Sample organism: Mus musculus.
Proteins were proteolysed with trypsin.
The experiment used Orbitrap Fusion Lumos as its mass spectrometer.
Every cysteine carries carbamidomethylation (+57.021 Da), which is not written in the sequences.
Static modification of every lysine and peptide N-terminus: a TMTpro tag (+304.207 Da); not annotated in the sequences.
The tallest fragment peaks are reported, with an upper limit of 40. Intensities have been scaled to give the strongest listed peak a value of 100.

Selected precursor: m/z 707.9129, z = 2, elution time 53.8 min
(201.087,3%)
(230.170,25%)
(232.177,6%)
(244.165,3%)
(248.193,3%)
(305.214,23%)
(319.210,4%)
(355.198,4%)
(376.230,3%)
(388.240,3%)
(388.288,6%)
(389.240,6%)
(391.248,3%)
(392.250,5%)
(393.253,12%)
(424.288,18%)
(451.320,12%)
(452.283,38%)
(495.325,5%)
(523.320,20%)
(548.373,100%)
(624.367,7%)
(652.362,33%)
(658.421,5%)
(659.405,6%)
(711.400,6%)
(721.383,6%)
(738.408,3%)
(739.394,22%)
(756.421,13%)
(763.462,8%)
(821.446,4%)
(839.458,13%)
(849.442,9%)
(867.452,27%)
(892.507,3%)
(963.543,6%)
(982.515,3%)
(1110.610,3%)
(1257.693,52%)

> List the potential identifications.
FAESQPK
How sure: 0.99

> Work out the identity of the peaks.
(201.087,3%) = int(AE)
(230.170,25%) = ?
(232.177,6%) = ?
(244.165,3%) = ?
(248.193,3%) = ?
(305.214,23%) = tag ion
(319.210,4%) = ?
(355.198,4%) = ?
(376.230,3%) = ?
(388.240,3%) = ?
(388.288,6%) = ?
(389.240,6%) = ?
(391.248,3%) = ?
(392.250,5%) = ?
(393.253,12%) = ?
(424.288,18%) = a1
(451.320,12%) = y1
(452.283,38%) = b1
(495.325,5%) = a2
(523.320,20%) = b2
(548.373,100%) = y2
(624.367,7%) = a3
(652.362,33%) = b3
(658.421,5%) = y3-H2O
(659.405,6%) = y3-NH3
(711.400,6%) = a4
(721.383,6%) = b4-H2O
(738.408,3%) = ?
(739.394,22%) = b4
(756.421,13%) = ?
(763.462,8%) = y4
(821.446,4%) = ?
(839.458,13%) = a5
(849.442,9%) = b5-H2O
(867.452,27%) = b5
(892.507,3%) = y5
(963.543,6%) = y6
(982.515,3%) = ?
(1110.610,3%) = ?
(1257.693,52%) = ?

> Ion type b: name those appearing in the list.
b1, b2, b3, b4 and b5.

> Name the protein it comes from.
Elongation factor 1-gamma (Eef1g, Q9D8N0), residues 221 to 227.